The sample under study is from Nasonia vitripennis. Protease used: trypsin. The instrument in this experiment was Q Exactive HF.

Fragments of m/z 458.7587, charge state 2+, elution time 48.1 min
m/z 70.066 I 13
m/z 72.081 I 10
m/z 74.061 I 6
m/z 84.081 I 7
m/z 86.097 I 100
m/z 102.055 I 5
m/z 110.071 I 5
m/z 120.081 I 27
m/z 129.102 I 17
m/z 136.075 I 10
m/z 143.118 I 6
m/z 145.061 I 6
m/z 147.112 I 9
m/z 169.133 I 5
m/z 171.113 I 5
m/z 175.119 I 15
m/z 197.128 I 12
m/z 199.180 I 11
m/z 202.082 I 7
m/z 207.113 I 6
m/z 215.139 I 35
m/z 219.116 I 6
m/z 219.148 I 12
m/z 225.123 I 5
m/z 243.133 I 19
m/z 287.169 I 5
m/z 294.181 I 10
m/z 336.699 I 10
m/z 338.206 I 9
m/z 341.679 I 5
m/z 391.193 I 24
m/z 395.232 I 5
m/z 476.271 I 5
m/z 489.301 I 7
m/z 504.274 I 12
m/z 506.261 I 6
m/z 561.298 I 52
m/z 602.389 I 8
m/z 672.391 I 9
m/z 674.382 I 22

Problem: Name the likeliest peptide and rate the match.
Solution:
#1 ELLGISER (confident)

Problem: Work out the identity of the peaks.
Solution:
ion	m/z
imm. L/I	86.097
a1	102.055
LG-28 internal	143.118
LG internal	171.113
y1	175.119
a2	215.139
b2-18	225.123
b2	243.133
b3-18	338.206
y3	391.193
b4-18	395.232
y4	504.274
y5	561.298
y6	674.382

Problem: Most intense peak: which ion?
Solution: It is imm. L/I at m/z 86.097: the immonium ion of leucine or isoleucine.

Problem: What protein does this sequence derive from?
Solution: Myosin heavy chain, muscle (A0A7M7PYU5), residues 1728 to 1735 (shared; other genes: 29).